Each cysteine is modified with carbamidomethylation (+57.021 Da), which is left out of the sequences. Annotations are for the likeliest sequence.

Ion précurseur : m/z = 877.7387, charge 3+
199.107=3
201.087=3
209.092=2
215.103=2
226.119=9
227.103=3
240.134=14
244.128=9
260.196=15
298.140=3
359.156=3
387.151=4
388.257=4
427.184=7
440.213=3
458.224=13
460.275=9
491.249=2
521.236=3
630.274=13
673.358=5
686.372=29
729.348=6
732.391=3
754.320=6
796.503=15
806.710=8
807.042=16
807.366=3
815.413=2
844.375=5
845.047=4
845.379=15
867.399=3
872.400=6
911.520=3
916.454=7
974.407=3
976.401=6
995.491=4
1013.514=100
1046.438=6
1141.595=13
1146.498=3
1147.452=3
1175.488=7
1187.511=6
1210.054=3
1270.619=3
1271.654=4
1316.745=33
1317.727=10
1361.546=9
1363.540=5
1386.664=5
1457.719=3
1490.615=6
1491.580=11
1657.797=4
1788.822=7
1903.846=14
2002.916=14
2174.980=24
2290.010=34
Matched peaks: {"y9": 1013.514, "y6": 686.372, "y2": 260.196, "b4": 458.224, "y10": 1141.595, "b6": 630.274, "b13": 1361.546, "internal DK": 244.128, "y4": 460.275, "y8": 916.454, "b11": 1175.488, "internal EPEA": 427.184, "b10": 1046.438, "b7": 729.348, "b14": 1490.615, "b8": 844.375, "y9-H2O": 995.491, "internal DGDV": 387.151, "internal AE": 201.087, "b4-H2O": 440.213, "internal DKD": 359.156, "internal PEA": 298.140, "internal EP": 227.103, "internal PT": 199.107, "b2": 215.103, "y7": 815.413, "internal EP-H2O": 209.092}
Sequence: VDKDGDVDMAEADEKPTEPEAEIK, 0.99
Elemental formula: C109H175N27O46S
Calculated monoisotopic mass: 2630.1905 Da
Mass error: +1.4 ppm
Intensity explained: 48%
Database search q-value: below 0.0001
Neutral mass: 2630.194 Da

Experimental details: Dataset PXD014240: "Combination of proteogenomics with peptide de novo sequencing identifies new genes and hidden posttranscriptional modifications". Organism of origin: Sordaria macrospora. Sample conditions: strain: R19027 (wild type); genotype: wild type; genome: PRJNA391581; material: mycelium; time: 7 days; medium: BMM liquid medium; method: trypsin digestion, pH 8. Proteolytic enzyme: trypsin.